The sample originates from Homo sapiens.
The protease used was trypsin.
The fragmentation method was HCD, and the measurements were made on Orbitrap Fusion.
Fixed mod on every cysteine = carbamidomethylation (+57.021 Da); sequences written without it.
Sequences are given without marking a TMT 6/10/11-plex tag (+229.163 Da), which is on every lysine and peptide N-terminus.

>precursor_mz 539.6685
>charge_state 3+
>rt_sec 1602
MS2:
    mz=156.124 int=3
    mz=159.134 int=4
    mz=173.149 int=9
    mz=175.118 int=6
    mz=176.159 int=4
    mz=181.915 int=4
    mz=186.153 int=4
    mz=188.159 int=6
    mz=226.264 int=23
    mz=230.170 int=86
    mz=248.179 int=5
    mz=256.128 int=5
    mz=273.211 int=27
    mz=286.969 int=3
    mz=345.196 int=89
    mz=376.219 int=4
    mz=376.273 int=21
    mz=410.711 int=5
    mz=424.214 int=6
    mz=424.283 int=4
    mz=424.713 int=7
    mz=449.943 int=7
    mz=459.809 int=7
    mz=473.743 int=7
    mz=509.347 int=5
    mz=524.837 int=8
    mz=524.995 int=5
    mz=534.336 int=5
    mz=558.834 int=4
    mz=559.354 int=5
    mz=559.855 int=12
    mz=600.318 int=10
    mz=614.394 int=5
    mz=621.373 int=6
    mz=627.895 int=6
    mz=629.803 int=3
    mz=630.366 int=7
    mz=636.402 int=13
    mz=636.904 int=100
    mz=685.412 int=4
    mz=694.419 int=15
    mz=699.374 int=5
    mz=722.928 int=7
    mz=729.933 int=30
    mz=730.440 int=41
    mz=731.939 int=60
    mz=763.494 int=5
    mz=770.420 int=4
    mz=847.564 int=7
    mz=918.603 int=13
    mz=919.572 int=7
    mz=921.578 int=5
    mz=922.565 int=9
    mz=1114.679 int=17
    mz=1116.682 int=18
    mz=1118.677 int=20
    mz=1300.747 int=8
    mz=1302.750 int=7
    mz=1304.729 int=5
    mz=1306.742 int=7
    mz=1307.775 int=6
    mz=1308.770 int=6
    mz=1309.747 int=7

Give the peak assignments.
376.27: y1+
847.56: y3+
918.60: y4+
459.81: y4++
509.35: y5++
636.90: y8++
345.20: b1+
600.32: b4+
699.37: b5+
770.42: b6+
621.37: b8++
627.90: y8-H2O++
256.13: internal-PGT
230.17: cleaved tag

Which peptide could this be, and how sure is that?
{"DPGTVANKK": "98%"}